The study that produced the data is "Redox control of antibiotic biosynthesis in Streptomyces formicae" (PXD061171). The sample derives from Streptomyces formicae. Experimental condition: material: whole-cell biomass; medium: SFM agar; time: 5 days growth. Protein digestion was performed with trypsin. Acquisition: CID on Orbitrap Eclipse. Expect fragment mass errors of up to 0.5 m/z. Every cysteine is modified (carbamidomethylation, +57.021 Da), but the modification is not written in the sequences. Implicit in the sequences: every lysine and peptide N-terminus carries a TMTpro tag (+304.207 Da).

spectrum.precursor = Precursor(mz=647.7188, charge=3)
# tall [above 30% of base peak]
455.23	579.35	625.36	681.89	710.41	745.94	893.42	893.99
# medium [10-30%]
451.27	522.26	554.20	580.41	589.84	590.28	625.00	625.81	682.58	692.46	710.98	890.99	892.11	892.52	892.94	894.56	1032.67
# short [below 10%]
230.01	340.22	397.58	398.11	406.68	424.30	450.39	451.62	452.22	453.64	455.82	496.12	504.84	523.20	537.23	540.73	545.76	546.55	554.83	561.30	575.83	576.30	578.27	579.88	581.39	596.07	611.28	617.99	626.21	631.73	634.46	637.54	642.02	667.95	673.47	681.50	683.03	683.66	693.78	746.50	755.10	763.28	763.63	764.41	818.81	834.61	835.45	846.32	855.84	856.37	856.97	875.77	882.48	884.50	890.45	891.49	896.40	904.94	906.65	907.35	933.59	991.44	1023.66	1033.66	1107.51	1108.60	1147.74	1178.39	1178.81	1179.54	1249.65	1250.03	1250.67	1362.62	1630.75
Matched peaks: y1 (451.27) | y2 (522.26) | y3 (579.35) | y4 (692.46) | y6 (834.61) | y7 (933.59) | y8 (1032.67) | b5++ (455.23) | b6++ (504.84) | b7 (1107.51) | b7++ (554.20) | b8++ (589.84) | b9 (1249.65) | b9++ (625.36) | b10 (1362.62) | b10++ (681.89) | b12++ (745.94) | b5-H2O (891.49) | b5-NH3 (892.52) | b11++ or y11++ (710.41) | y6 isotope (835.45) | y8 isotope (1033.66) | b7 isotope (1108.60)
Peptide call: AFRDDVVAAIGAK (prob. 99%)
Elemental formula: C75[13C]14H147N19[15N]4O24; Monoisotopic mass: 1940.1340 Da; Error: +0.3 ppm; Bond coverage: 8 of 12; Source protein: Sulfurtransferase (KY5_3789c, A0A291QBE7); Protein positions: 148-160; Organism: Streptomyces formicae